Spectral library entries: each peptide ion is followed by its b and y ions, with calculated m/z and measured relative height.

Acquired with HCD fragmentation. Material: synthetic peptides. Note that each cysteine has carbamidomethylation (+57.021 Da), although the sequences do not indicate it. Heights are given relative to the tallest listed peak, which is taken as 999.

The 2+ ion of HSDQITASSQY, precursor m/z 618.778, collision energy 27
1055.4752:340 b10
927.4166:350 b9
840.3846:619 b8
753.3526:999 b7
682.3155:519 b6
656.2886:100 y6
581.2678:899 b5
555.2409:90 y5
528.2413:50 b10²⁺
484.2038:130 y4
468.1837:290 b4
420.6960:220 b8²⁺
397.1718:110 y3
377.1799:170 b7²⁺
341.6614:310 b6²⁺
340.1252:50 b3
310.1397:340 y2
225.0982:80 b2
182.0812:529 y1

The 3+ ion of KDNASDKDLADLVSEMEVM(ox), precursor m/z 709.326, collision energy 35
1385.6907:10 b13
1286.6223:10 b12
1173.5382:20 b11
1058.5112:20 b10
987.4742:20 b9
931.4279:30 b17²⁺
874.3901:20 b8
866.9066:20 b16²⁺
801.3863:80 b15²⁺
759.3632:20 b7
736.8650:40 b14²⁺
693.3490:80 b13²⁺
643.8148:90 b12²⁺
631.2682:50 b6
587.2728:90 b11²⁺
529.7593:20 b10²⁺
516.2413:20 b5
494.2407:20 b9²⁺
437.6987:10 b8²⁺
429.2092:20 b4
394.1642:20 y3
265.1216:320 y2
244.1292:30 b2
166.0532:999 y1

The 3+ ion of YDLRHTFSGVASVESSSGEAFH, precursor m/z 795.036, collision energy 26
1433.7172:55 b13
1334.6488:42 b12
1247.6167:97 b11
1207.5226:236 y12
1176.5796:153 b10
1136.4855:402 y11
1114.5164:55 b21²⁺
1077.5112:125 b9
1049.4534:236 y10
1040.9822:69 b20²⁺
1020.4897:28 b8
1005.4636:55 b19²⁺
950.3850:763 y9
912.4316:28 b17²⁺
825.3995:139 b15²⁺
821.3424:611 y8
786.3893:153 b6
781.8835:458 b14²⁺
734.3104:291 y7
717.3622:194 b13²⁺
685.3416:55 b5
667.8280:555 b12²⁺
647.2784:222 y6
624.3120:999 b11²⁺
588.7935:833 b10²⁺
560.2463:166 y5
548.2827:28 b4
539.2593:680 b9²⁺
510.7485:83 b8²⁺
503.2249:42 y4
467.2325:83 b7²⁺
393.6983:42 b6²⁺
374.1823:125 y3
303.1452:153 y2
156.0768:444 y1

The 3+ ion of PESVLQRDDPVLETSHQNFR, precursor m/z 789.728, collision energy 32
1327.6753:60 y11
1236.6219:30 b11
1135.5616:40 y19²⁺
1131.5542:80 y9
1071.0403:110 y18²⁺
1040.5007:120 b9
1027.5243:50 y17²⁺
1018.4701:100 y8
977.9901:30 y16²⁺
889.4275:120 y7
790.4017:999 b14²⁺
788.3798:80 y6
739.8779:10 b13²⁺
701.3478:70 y5
675.3566:20 b12²⁺
664.3413:80 y11²⁺
618.8146:60 b11²⁺
569.2804:50 b10²⁺
566.2807:50 y9²⁺
564.2889:60 y4
520.7540:100 b9²⁺
445.2174:40 y7²⁺
436.2303:10 y3
413.2031:10 b4
351.1775:30 y5²⁺
314.1347:40 b3
227.1026:80 b2
175.1190:40 y1

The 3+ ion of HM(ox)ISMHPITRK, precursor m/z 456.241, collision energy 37
969.5298:50 y8
882.4978:20 y7
753.3171:10 b6
751.4573:70 y6
616.2582:110 b5
614.3984:999 y5
541.8106:20 y9²⁺
517.3456:320 y4
485.2177:120 b4
404.2616:260 y3
398.1856:70 b3
377.1622:10 b6²⁺
376.2323:60 y6²⁺
307.7029:250 y5²⁺
303.2139:30 y2
285.1016:190 b2
243.1125:20 b4²⁺
147.1128:100 y1

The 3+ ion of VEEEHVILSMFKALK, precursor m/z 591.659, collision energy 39
1149.7064:120 y10
1050.6379:300 y9
949.4989:40 b8
937.5540:350 y8
836.4149:250 b7
824.4698:410 y7
772.9289:30 y13²⁺
737.4379:130 y6
723.3308:519 b6
643.8863:110 y11²⁺
624.2624:999 b5
606.3973:320 y5
487.2035:30 b4
459.3289:270 y4
412.7386:20 y7²⁺
362.1690:110 b6²⁺
358.1609:30 b3
331.2340:400 y3
312.6348:100 b5²⁺
260.1969:210 y2
229.1183:410 b2
147.1128:330 y1

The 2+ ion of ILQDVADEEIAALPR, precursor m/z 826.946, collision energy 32
1426.7173:160 y13
1298.6587:460 y12
1197.5997:10 b11
1183.6317:280 y11
1084.5634:999 y10
1013.5262:500 y9
898.4993:240 y8
769.4567:180 y7
640.4141:150 y6
569.3293:40 b5
527.3300:220 y5
470.2609:210 b4
385.2558:180 y3
355.2340:210 b3
272.1717:320 y2
227.1754:240 b2
175.1190:90 y1